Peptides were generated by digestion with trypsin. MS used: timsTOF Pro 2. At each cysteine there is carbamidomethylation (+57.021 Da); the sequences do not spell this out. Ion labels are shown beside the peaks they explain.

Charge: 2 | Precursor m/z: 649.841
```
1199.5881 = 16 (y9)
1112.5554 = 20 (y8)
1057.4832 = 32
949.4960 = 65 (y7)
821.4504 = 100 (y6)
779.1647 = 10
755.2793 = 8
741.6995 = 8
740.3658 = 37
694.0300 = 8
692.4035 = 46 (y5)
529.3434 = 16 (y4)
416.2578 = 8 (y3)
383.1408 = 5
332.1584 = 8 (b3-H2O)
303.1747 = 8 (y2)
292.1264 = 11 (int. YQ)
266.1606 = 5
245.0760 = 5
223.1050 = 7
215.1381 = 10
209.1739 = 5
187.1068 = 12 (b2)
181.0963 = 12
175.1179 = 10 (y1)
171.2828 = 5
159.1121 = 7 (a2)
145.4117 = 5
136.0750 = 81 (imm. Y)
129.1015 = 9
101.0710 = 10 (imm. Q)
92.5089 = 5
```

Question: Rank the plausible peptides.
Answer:
* VSYQEYLLQR: 0.99

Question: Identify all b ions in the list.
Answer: b2.

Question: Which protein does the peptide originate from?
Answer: NF-kappa-B-activating protein C-terminal domain-containing protein (GSPATT00014723001, A0D9S5), residues 31 to 40; the same sequence is also encoded elsewhere (other genes: 1).